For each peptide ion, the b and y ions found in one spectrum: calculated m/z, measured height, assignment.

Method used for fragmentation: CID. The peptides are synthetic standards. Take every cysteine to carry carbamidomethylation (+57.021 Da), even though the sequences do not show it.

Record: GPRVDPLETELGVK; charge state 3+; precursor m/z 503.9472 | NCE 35
246.181 2 y2
263.143 2 b5^2
303.203 9 y3
311.669 10 b6^2
323.692 5 y6^2
368.211 100 b7^2
388.213 8 y7^2
410.251 3 b4
416.287 9 y4
432.732 58 b8^2
444.755 11 y8^2
483.256 11 b9^2
493.282 7 y9^2
525.278 14 b5
545.329 9 y5
547.777 11 b10^2
600.330 2 y11^2
604.320 9 b11^2
622.331 11 b6
632.830 7 b12^2
646.377 41 y6
682.364 9 b13^2
726.906 1 y13^2
735.415 12 b7
775.420 46 y7
864.457 2 b8

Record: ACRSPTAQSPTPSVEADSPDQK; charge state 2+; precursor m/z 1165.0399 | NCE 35
388.176 3 b3
390.198 4 y3
475.208 6 b4
487.251 22 y4
572.261 1 b5
574.283 77 y5
637.299 2 y12^2
671.314 1 b13^2
673.309 6 b6
689.310 10 y6
720.849 1 b14^2
744.346 13 b7
760.347 21 y7
820.888 1 b16^2
872.404 45 b8
878.402 3 b17^2
879.413 2 y17^2
889.390 17 y8
921.918 1 b18^2
927.939 2 y18^2
959.436 34 b9
971.455 2 y19^2
988.458 7 y9
1027.958 6 b20^2
1049.506 8 y20^2
1056.489 4 b10
1075.490 3 y10
1091.987 11 b21^2
1129.521 18 y21^2
1157.537 14 b11
1172.543 8 y11
1254.590 2 b12
1341.622 7 b13
1370.643 26 y13
1440.690 30 b14
1457.675 22 y14
1569.733 32 b15
1585.734 1 y15
1640.770 10 b16
1656.771 3 y16
1755.797 100 b17
1757.819 37 y17
1842.829 22 b18
1854.872 3 y18
1941.904 5 y19

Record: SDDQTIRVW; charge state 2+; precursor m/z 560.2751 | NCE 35
203.066 5 b2
205.097 38 y1
304.166 44 y2
318.093 7 b3
408.696 6 b7^2
446.152 13 b4
458.230 12 b8^2
459.246 14 y7^2
460.267 87 y3
547.199 16 b5
573.351 33 y4
660.284 25 b6
674.398 35 y5
802.457 9 y6
816.385 63 b7
915.453 100 b8
917.484 15 y7

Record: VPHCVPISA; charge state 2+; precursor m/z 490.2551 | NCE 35
177.087 39 y2
290.171 1 y3
334.187 1 b3
345.673 4 b6^2
387.224 56 y4
402.215 16 b7^2
440.721 2 y8^2
445.731 100 b8^2
593.286 53 b5
690.339 3 b6
803.423 100 b7
890.455 4 b8

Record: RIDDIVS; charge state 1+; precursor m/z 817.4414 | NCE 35
270.192 3 b2
385.219 30 b3
500.246 100 b4
613.330 20 b5
712.399 57 b6

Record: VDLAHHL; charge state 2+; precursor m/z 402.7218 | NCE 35
132.102 3 y1
215.103 43 b2
269.161 21 y2
295.674 79 y5^2
328.187 18 b3
337.174 17 b6^2
353.188 45 y6^2
406.220 7 y3
477.257 58 y4
536.283 5 b5
590.341 100 y5
673.342 15 b6
705.368 33 y6

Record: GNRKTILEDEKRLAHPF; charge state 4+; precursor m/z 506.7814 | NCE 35
166.086 2 y1
263.139 16 y2
335.703 2 b6^2
392.245 1 b7^2
400.198 1 y3
434.761 16 y7^2
452.242 1 y11^3
456.268 9 b4
489.937 2 y12^3
514.280 3 b9^2
523.619 2 y13^3
556.796 2 y9^2
557.315 2 b5
578.801 17 b10^2
587.995 100 b15^3
620.346 3 b16^3
621.317 5 y10^2
677.859 10 y11^2
734.401 3 y12^2

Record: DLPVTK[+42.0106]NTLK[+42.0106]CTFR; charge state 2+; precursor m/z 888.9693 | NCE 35
322.187 8 y2
326.171 1 b3
405.721 2 b7^2
423.235 29 y3
425.239 4 b4
456.245 1 b8^2
484.255 3 y7^2
512.787 3 b9^2
526.287 2 b5
583.266 100 y4
597.840 2 b10^2
626.329 2 y9^2
676.853 1 y10^2
677.855 11 b11^2
696.393 34 b6
726.387 2 y11^2
753.371 7 y5
774.914 10 y12^2
801.913 2 b13^2
810.436 5 b7
831.456 3 y13^2
866.455 49 y6
911.483 86 b8
1024.567 2 b9
1081.546 62 y8
1194.673 31 b10
1354.703 18 b11
1455.751 6 b12
1602.820 11 b13

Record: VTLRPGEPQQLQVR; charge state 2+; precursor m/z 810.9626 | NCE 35
274.187 1 y2
402.246 2 y3
425.743 2 b8^2
434.754 2 y7^2
470.309 25 b4
515.330 3 y4
553.801 4 b10^2
567.361 9 b5
576.312 8 y10^2
610.343 9 b11^2
624.383 5 b6
643.389 5 y5
654.363 18 y11^2
674.373 5 b12^2
710.905 8 y12^2
723.907 2 b13^2
753.425 72 b7
761.428 4 y13^2
771.447 6 y6
850.478 3 b8
868.500 84 y7
978.537 7 b9
997.543 4 y8
1054.564 4 y9
1106.595 10 b10
1151.617 100 y10
1219.679 10 b11
1347.738 9 b12
1446.806 15 b13

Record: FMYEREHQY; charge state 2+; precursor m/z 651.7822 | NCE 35
279.116 3 b2
310.140 5 y2
366.675 1 y5^2
431.196 1 y6^2
442.180 1 b3
447.199 4 y3
497.216 9 b7^2
512.728 11 y7^2
561.245 100 b8^2
571.222 5 b4
576.241 1 y4
578.248 7 y8^2
727.323 3 b5
732.342 7 y5
856.366 7 b6
861.385 5 y6
993.425 33 b7
1024.448 16 y7